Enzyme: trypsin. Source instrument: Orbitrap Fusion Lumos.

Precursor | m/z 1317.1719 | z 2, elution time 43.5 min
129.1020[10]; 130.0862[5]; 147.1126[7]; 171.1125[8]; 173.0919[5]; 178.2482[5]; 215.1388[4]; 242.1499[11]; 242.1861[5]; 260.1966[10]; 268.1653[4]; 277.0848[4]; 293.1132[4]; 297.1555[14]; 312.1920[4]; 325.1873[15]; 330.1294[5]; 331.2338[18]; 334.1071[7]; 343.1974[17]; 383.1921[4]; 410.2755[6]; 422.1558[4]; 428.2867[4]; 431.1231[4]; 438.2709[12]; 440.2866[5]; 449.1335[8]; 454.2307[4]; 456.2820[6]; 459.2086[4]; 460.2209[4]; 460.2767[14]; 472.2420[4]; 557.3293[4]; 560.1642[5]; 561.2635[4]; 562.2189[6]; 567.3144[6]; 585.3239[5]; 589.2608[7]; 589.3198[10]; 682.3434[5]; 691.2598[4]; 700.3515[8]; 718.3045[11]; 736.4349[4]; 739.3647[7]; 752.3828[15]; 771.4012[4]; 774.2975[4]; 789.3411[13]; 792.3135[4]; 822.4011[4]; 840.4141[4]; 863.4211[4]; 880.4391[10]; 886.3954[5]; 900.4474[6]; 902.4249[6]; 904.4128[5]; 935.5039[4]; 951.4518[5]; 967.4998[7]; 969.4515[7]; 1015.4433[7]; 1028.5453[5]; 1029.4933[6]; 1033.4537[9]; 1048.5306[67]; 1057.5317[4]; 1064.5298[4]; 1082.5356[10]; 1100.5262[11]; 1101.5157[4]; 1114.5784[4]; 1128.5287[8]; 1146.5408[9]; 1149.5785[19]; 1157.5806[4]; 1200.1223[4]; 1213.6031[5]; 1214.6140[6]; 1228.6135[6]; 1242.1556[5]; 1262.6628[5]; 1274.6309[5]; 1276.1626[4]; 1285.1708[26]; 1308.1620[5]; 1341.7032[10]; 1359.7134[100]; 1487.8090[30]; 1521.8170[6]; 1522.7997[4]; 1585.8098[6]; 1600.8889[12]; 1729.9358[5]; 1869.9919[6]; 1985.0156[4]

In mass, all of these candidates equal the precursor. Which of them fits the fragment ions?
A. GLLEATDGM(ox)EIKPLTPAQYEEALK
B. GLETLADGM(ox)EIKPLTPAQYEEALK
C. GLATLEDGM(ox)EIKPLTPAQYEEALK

GLATLEDGM(ox)EIKPLTPAQYEEALK, choice C.

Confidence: confident
Fragment matches: y1 +K 147.1126, y2 +L 260.1966, y3 +A 331.2338, y4 +E 460.2767, y5 +E 589.3198, y6 +Y 752.3828, y7 +Q 880.4391, y9 +PA 1048.5306, y10 +T 1149.5785, y11 +L 1262.6628, y12 +P 1359.7134, y13 +K 1487.8090, y14 +I 1600.8889, y15 +E 1729.9358, y17 2+ +GM(ox) 967.4998, b2 +GL 171.1125, b3 +A 242.1499, b4 +T 343.1974, b5 +L 456.2820, b6 +E 585.3239, b7 +D 700.3515, b9 +GM(ox) 904.4128, b10 +E 1033.4537, b11 +I 1146.5408, b12 +K 1274.6309, b15 +PLT 1585.8098, y1-H2O 129.1020, y1-NH3 130.0862, y2-H2O 242.1861, y7-NH3 863.4211, y12-H2O 1341.7032, y17-CH4SO 1869.9919, y17-CH4SO 2+ 935.5039, y18-CH4SO 1985.0156, b4-H2O 325.1873, b5-H2O 438.2709, b6-H2O 567.3144, b7-H2O 682.3434, b8-H2O 739.3647, b9-CH4SO 840.4141, b9-H2O 886.3954, b10-CH4SO 969.4515, b10-H2O 1015.4433, b11-CH4SO 1082.5356, b11-H2O 1128.5287, b15-CH4SO 1521.8170, a5 428.2867, a6 557.3293, precursor-CH4SO 2+ 1285.1708, precursor-H2O 2+ 1308.1620, AT internal 173.0919, TL internal 215.1388, M(ox)E internal 277.0848, YE internal 293.1132, PAQ internal 297.1555, PLT internal 312.1920, EEA internal 330.1294, GM(ox)E internal 334.1071, YEE internal 422.1558, KPLT internal 440.2866, EDGM(ox) internal 449.1335, TLED internal 459.2086, PAQY internal 460.2209, PAQYE internal 589.2608, PAQYEE internal 718.3045